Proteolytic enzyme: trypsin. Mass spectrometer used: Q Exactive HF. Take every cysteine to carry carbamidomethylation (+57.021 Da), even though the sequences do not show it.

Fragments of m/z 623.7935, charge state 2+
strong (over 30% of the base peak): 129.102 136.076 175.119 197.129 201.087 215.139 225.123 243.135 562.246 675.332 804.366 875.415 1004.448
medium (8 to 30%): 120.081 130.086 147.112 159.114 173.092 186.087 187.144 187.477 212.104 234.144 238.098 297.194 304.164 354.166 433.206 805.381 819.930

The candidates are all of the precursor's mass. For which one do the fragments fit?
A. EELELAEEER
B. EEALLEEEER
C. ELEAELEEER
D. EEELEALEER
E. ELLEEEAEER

ELEAELEEER, labeled C.

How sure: 99%
Labelled peaks:
  175.12 y1
  304.16 y2
  433.21 y3
  562.25 y4
  675.33 y5
  804.37 y6
  875.42 y7
  1004.45 y8
  243.14 b2
  225.12 b2-H2O
  354.17 b3-H2O
  215.14 a2
  173.09 int EA-CO
  201.09 int EA